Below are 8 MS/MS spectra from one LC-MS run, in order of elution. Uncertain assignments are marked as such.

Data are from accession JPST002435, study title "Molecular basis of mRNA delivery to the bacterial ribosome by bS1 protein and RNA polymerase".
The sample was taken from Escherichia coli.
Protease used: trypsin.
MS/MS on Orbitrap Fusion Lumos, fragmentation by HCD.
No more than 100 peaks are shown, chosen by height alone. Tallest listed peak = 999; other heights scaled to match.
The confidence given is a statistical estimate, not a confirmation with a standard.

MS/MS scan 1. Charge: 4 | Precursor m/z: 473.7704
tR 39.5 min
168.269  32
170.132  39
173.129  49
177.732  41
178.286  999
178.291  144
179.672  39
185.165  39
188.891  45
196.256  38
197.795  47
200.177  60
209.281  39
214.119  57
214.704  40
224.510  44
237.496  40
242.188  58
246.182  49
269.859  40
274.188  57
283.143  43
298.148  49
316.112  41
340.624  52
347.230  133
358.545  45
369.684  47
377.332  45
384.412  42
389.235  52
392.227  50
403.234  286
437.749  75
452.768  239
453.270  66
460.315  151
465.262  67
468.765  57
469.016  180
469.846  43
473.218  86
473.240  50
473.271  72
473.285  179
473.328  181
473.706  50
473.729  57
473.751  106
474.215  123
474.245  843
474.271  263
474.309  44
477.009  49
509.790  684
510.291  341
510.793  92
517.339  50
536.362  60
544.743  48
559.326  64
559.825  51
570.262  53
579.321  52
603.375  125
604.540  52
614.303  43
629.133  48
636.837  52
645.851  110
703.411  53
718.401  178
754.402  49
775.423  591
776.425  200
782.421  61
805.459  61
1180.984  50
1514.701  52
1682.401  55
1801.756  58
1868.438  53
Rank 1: VKHPSE(me)IVNVGDE(me)ITVK
Match probability: 60%
Other candidates: VK(me)HPSEIVNVGDE(me)ITVK, 30%
The peaks do not settle the modification site.
Protein match: Small ribosomal subunit protein bS1 (rpsA, P0AG69)
Residues: 228-244
Annotated peaks for the first candidate: a2 = 200.177; internal VN = 214.119; y2 = 246.182; y3 = 347.230; b11+++ = 392.227; b7++ = 403.234; y8++ = 437.749; b8++ = 452.768; b8++ M+1 = 453.270; y4 = 460.315; b9++ = 509.790; b9++ M+1 = 510.291; b9++ M+2 = 510.793; b10++ = 559.326; b10++ M+1 = 559.825; b11-NH3++ = 579.321; y5 = 603.375; b12-NH3++ = 636.837; y6 = 718.401; y7 = 775.423; y7 M+1 = 776.425; b7 = 805.459

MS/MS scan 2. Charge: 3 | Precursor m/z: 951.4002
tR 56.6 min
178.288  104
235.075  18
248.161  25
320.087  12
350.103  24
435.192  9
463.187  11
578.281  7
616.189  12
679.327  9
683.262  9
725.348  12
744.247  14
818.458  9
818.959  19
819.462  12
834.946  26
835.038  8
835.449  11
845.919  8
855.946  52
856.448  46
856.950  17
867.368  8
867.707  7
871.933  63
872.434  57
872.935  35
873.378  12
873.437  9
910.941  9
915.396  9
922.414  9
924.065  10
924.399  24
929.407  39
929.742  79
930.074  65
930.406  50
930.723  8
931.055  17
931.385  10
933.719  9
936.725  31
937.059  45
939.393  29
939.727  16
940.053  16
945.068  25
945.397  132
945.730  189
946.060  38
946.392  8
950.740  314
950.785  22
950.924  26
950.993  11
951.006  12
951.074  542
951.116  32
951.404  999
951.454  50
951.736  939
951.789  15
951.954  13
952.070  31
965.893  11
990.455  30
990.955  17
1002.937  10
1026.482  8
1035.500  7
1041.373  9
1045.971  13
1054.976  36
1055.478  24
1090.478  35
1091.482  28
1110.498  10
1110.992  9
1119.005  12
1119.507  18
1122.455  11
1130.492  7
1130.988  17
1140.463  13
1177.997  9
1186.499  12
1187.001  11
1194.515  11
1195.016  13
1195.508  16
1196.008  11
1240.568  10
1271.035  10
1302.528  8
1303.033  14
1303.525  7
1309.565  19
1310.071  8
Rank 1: SM(ox)DLEQEC(cam)EQLREELNETNSETK with an aluminium ion in place of three protons (+23.958 Da) (unlocalised)
Match probability: 90%
Protein match: DNA-directed RNA polymerase subunit beta' (rpoC, P0A8T8)
Residues: 191-213
Annotated peaks: b2 = 235.075; y2 = 248.161; b3 = 350.103; a4 = 435.192; b4 = 463.187; y5 = 578.281; b5 = 616.189; y6 = 679.327; y12++ = 725.348; b6 = 744.247; y20+++ = 835.038; y14++ = 845.919; y21+++ = 873.378; y8 = 922.414; prec-CH4SO+++ = 930.074; prec-CH4SO+++ M+1 = 930.406; prec-H2O+++ = 945.397; prec-H2O+++ M+1 = 945.730; prec-H2O+++ M+2 = 946.060; prec-H2O+++ M+3 = 946.392; prec+++ = 951.404; prec+++ M+1 = 951.736; prec+++ M+2 = 952.070; b15++ = 965.893; y16++ = 990.455; y16++ M+1 = 990.955; y9 = 1035.500; y17-H2O++ = 1045.971; y17++ = 1054.976; y17++ M+1 = 1055.478; y18-NH3++ = 1110.498; y18-NH3++ M+1 = 1110.992; y18++ = 1119.005; y18++ M+1 = 1119.507; y19-H2O++ = 1186.499; y19-H2O++ M+1 = 1187.001; y21++ = 1309.565; y21++ M+1 = 1310.071

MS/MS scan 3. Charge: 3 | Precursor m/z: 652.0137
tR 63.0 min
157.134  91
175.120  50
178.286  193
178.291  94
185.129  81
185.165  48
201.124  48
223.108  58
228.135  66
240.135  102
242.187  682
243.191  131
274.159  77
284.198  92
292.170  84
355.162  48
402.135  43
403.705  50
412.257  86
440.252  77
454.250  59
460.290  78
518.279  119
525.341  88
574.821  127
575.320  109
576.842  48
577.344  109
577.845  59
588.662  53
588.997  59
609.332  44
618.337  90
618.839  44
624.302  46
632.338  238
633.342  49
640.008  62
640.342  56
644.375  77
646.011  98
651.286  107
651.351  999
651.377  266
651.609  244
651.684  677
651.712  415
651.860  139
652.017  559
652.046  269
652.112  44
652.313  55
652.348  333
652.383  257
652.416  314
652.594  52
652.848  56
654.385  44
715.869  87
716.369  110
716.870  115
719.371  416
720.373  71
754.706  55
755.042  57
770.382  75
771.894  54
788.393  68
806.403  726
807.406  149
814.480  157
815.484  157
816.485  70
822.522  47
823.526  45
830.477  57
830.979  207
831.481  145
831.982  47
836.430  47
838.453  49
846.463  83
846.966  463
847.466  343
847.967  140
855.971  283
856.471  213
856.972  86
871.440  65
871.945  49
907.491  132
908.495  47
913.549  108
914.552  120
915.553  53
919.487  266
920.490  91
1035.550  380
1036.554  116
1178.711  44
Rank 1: AIVQLED(-h2o)GVQISSGDTLAR
Match probability: 80%
Other candidates: AIVQLE(-h2o)DGVQISSGDTLAR, 5%; something else, 15%
The peaks do not settle the modification site.
Protein match: DNA-directed RNA polymerase subunit beta' (rpoC, P0A8T8)
Residues: 1105-1123
Annotated peaks for the first candidate: a2 = 157.134; y1 = 175.120; b2 = 185.129; b3 = 284.198; y8++ = 403.705; b4 = 412.257; y4 = 460.290; b5 = 525.341; y6 = 632.338; y6 M+1 = 633.342; prec-H2O+++ = 646.011; prec+++ = 652.017; b6 = 654.385; y7 = 719.371; y7 M+1 = 720.373; y15++ = 771.894; y8-H2O = 788.393; y8 = 806.403; y8 M+1 = 807.406; b9 = 907.491; b9 M+1 = 908.495; y9 = 919.487; y9 M+1 = 920.490; b10 = 1035.550; b10 M+1 = 1036.554

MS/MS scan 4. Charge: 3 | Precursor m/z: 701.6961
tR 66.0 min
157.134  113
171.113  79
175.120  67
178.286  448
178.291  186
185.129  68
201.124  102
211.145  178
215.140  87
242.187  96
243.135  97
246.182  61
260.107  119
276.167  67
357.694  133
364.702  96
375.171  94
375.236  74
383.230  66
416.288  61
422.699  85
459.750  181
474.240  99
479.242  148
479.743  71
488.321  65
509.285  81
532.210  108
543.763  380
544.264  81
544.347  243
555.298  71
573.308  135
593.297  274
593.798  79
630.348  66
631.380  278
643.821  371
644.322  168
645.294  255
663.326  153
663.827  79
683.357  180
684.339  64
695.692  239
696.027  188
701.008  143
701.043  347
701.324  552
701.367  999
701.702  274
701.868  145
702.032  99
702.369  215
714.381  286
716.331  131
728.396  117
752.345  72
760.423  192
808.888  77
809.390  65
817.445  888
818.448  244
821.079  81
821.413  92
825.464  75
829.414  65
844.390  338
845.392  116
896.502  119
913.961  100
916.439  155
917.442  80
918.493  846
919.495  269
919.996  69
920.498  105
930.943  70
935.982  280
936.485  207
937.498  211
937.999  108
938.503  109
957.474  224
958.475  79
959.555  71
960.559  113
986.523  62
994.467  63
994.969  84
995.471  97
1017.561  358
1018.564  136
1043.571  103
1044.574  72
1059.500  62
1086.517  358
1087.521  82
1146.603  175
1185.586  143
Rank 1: MQEE(me)IAQLEVTGESGAGLVK
Match probability: 80%
Other candidates: MQE(me)EIAQLEVTGESGAGLVK, 5%
The peaks do not settle the modification site.
Protein match: Nucleoid-associated protein YbaB (ybaB, P0A8B7)
Residues: 24-43
Annotated peaks for the first candidate: internal IA-CO = 157.134; internal GL = 171.113; internal IA = 185.129; internal VT = 201.124; internal LE-CO = 215.140; internal LE = 243.135; y2 = 246.182; b2 = 260.107; y4 = 416.288; y10++ = 459.750; y11++ = 509.285; b4 = 532.210; y6 = 544.347; y13++ = 630.348; y7 = 631.380; b5 = 645.294; prec-H2O+++ = 695.692; prec-H2O+++ M+1 = 696.027; b6 = 716.331; y8 = 760.423; y9 = 817.445; y9 M+1 = 818.448; b7 = 844.390; b7 M+1 = 845.392; y10 = 918.493; y10 M+1 = 919.495; y10 M+2 = 920.498; b8 = 957.474; b8 M+1 = 958.475; y19++ = 986.523; y11 = 1017.561; y11 M+1 = 1018.564; b9 = 1086.517; b9 M+1 = 1087.521; y12 = 1146.603; b10 = 1185.586

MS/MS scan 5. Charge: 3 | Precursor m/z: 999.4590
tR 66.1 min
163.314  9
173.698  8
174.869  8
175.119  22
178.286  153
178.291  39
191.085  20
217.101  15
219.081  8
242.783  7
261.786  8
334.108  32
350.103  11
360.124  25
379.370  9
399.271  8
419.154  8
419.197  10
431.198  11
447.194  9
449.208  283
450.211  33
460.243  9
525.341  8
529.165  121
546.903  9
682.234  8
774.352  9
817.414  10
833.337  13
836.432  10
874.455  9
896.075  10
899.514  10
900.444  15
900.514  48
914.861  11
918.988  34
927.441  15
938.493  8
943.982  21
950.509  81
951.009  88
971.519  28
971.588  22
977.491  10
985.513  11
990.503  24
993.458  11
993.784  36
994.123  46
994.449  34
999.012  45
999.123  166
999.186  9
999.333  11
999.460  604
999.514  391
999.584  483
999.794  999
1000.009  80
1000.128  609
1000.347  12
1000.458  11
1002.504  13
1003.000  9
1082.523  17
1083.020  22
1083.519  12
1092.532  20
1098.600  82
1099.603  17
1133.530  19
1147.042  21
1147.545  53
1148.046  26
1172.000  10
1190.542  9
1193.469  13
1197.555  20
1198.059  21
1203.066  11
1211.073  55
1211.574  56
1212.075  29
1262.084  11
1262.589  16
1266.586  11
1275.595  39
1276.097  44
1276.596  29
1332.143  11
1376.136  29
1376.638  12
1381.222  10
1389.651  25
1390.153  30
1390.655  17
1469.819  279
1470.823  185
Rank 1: SMDLEQEC(cam)EQLRE(me)ELNE(me)TNSETKR
Match probability: 5%
Other candidates: SMDLEQEC(cam)EQLREE(me)LNE(me)TNSETKR, 5%; SMDLEQEC(cam)EQLRE(me)ELNETNSE(me)TKR, 5%; SMDLEQEC(cam)EQLREE(me)LNETNSE(me)TKR, 5%; something else, 80%
The peaks do not settle the modification site.
Annotated peaks for the first candidate: y1 = 175.119; a2 = 191.085; b2 = 219.081; b3 = 334.108; a4 = 419.197; b4 = 447.194; y13++ = 817.414; b7 = 833.337; prec-H2O+++ = 993.458; prec-NH3+++ = 993.784; prec-NH3+++ M+1 = 994.123; prec-NH3+++ M+2 = 994.449; prec+++ = 999.460; prec+++ M+1 = 999.794; prec+++ M+2 = 1000.128; prec+++ M+3 = 1000.458; y16++ = 1002.504; y16++ M+1 = 1003.000; y17++ = 1082.523; y17++ M+1 = 1083.020; y17++ M+2 = 1083.519; y9 = 1092.532; y18++ = 1147.042; y18++ M+1 = 1147.545; y18++ M+2 = 1148.046; y19++ = 1211.073; y19++ M+1 = 1211.574; y19++ M+2 = 1212.075; y20-H2O++ = 1266.586; y20++ = 1275.595; y20++ M+1 = 1276.097; y20++ M+2 = 1276.596; y21++ = 1332.143; y22++ = 1389.651; y22++ M+1 = 1390.153; y22++ M+2 = 1390.655

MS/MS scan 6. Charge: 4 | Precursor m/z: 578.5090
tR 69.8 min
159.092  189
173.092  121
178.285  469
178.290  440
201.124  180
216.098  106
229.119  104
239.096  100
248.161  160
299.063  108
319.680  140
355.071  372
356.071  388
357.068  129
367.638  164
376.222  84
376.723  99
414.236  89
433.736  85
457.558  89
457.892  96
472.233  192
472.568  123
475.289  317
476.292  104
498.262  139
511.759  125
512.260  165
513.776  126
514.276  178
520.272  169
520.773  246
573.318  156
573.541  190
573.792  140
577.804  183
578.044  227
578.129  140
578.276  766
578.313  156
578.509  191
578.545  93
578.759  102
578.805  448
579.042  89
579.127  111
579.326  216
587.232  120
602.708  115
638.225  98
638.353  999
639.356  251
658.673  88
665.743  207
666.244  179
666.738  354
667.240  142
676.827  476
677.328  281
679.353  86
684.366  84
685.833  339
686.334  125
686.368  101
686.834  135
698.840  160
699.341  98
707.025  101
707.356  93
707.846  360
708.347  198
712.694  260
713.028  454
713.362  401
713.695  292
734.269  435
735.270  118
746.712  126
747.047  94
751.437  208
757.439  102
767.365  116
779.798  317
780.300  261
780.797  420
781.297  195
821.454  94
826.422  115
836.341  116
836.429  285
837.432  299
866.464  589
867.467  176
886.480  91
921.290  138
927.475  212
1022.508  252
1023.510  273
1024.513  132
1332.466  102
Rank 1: VNEDEM(ox)YPGEAGIDIYNLTK + an aluminium ion in place of three protons (+23.958 Da) (site open)
Match probability: 90%
Protein match: DNA-directed RNA polymerase subunit beta (rpoB, P0A8V4)
Residues: 736-755
Annotated peaks: y2 = 248.161; y5++ = 319.680; y6++ = 376.222; y7++ = 433.736; y4 = 475.289; y4 M+1 = 476.292; prec++++ = 578.509; prec++++ M+1 = 578.759; b5 = 587.232; y5 = 638.353; y5 M+1 = 639.356; y13-H2O++ = 698.840; y13-H2O++ M+1 = 699.341; y13++ = 707.846; y13++ M+1 = 708.347; b6 = 734.269; b6 M+1 = 735.270; y6 = 751.437; y7 = 866.464; y7 M+1 = 867.467; b12 = 1332.466

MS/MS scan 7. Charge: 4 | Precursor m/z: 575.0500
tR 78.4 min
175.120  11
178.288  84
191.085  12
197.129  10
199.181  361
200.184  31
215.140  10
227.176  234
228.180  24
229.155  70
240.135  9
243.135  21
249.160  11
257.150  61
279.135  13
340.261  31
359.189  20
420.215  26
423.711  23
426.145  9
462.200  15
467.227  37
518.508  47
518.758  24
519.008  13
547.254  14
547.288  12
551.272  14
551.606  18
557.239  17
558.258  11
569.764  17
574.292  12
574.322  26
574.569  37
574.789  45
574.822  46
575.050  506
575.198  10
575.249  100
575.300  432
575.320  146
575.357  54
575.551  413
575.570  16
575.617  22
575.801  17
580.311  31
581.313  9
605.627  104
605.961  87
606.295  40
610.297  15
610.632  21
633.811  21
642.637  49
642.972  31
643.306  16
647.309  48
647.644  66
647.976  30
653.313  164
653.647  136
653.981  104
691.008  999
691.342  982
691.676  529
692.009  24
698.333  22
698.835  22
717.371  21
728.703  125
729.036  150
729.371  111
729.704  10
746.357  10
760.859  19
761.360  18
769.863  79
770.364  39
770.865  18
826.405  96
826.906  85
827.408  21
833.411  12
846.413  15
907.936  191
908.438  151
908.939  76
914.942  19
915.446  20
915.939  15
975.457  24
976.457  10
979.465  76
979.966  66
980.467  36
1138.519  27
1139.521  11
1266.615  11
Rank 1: LLLE(me)YLE(me)EKYEEHLYER
Match probability: 80%
Other candidates: LLLE(me)YLEE(me)KYEEHLYER, 5%
The peaks do not settle the modification site.
Protein match: Glutathione S-transferase class-mu 26 kDa isozyme (P08515)
Residues: 19-35
Annotated peaks for the first candidate: y1 = 175.120; a2 = 199.181; a2 M+1 = 200.184; b2 = 227.176; b2 M+1 = 228.180; internal LE(me)-CO = 229.155; internal LE(me) = 257.150; b3 = 340.261; y5++ = 359.189; internal LE(me)Y = 420.215; y6++ = 423.711; y3 = 467.227; y15++++ = 518.508; y15++++ M+1 = 518.758; y15++++ M+2 = 519.008; y12+++ = 551.272; y12+++ M+1 = 551.606; y8++ = 569.764; prec++++ = 575.050; prec++++ M+1 = 575.300; prec++++ M+2 = 575.551; prec++++ M+3 = 575.801; y4 = 580.311; y4 M+1 = 581.313; y13+++ = 605.627; y13+++ M+1 = 605.961; y13+++ M+2 = 606.295; y9++ = 633.811; y14+++ = 653.313; y14+++ M+1 = 653.647; y14+++ M+2 = 653.981; y15+++ = 691.008; y15+++ M+1 = 691.342; y15+++ M+2 = 691.676; y15+++ M+3 = 692.009; y10++ = 698.333; y10++ M+1 = 698.835; y5 = 717.371; y16+++ = 728.703; y16+++ M+1 = 729.036; y16+++ M+2 = 729.371; y16+++ M+3 = 729.704; y11-H2O++ = 760.859; y11-H2O++ M+1 = 761.360; y11++ = 769.863; y11++ M+1 = 770.364; y11++ M+2 = 770.865; y12++ = 826.405; y12++ M+1 = 826.906; y12++ M+2 = 827.408; y6 = 846.413; y13++ = 907.936; y13++ M+1 = 908.438; y13++ M+2 = 908.939; y7 = 975.457; y7 M+1 = 976.457; y14++ = 979.465; y14++ M+1 = 979.966; y14++ M+2 = 980.467; y8 = 1138.519; y8 M+1 = 1139.521; y9 = 1266.615

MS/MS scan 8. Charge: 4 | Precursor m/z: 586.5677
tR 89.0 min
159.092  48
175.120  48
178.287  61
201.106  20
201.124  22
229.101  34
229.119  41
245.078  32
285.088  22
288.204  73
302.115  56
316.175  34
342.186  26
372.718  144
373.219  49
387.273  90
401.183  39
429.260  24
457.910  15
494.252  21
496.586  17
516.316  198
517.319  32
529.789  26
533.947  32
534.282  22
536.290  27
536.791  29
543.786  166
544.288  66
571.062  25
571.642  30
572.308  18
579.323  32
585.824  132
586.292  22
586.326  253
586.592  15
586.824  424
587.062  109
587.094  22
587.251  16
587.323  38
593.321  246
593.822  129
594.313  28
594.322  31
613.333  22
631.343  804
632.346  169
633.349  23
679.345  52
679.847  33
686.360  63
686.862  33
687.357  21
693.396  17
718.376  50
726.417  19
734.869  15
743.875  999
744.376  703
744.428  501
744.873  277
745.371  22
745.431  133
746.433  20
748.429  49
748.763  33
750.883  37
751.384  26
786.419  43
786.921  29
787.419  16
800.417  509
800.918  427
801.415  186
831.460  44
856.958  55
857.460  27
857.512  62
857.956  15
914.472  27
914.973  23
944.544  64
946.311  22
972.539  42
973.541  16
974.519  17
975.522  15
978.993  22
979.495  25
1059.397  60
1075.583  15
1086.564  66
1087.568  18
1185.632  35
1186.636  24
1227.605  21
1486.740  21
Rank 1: KMVE(me)REEAVVWDILDEVIR
Match probability: 25%
Other candidates: KMVERE(me)EAVVWDILDEVIR, 25%; KMVEREE(me)AVVWDILDEVIR, 25%; KMVER(me)EEAVVWDILDEVIR, 15%
The peaks do not settle the modification site.
Protein match: DNA-directed RNA polymerase subunit beta' (rpoC, P0A8T8)
Residues: 399-417
Annotated peaks for the first candidate: immonium W = 159.092; y1 = 175.120; internal DI-CO = 201.124; internal DI = 229.119; internal DE = 245.078; y2 = 288.204; internal WD = 302.115; y5++ = 316.175; b3-NH3 = 342.186; y6++ = 372.718; y6++ M+1 = 373.219; y3 = 387.273; internal VWD = 401.183; y7++ = 429.260; b11+++ = 457.910; b8++ = 494.252; y4 = 516.316; y4 M+1 = 517.319; b13+++ = 533.947; b13+++ M+1 = 534.282; b9++ = 543.786; b9++ M+1 = 544.288; b14+++ = 571.642; b10++ = 593.321; b10++ M+1 = 593.822; b10++ M+2 = 594.322; y5-H2O = 613.333; y5 = 631.343; y5 M+1 = 632.346; y5 M+2 = 633.349; b11++ = 686.360; b11++ M+1 = 686.862; y6-H2O = 726.417; b12-H2O++ = 734.869; b12++ = 743.875; b12++ M+1 = 744.376; y6 = 744.428; b12++ M+2 = 744.873; b12++ M+3 = 745.371; y6 M+1 = 745.431; y6 M+2 = 746.433; b13++ = 800.417; b13++ M+1 = 800.918; b13++ M+2 = 801.415; b14++ = 856.958; b14++ M+1 = 857.460; y7 = 857.512; b14++ M+2 = 857.956; b15++ = 914.472; b15++ M+1 = 914.973; y8 = 972.539; y8 M+1 = 973.541; b16++ = 978.993; b16++ M+1 = 979.495; b9 = 1086.564; b9 M+1 = 1087.568; b10 = 1185.632; b10 M+1 = 1186.636; b12 = 1486.740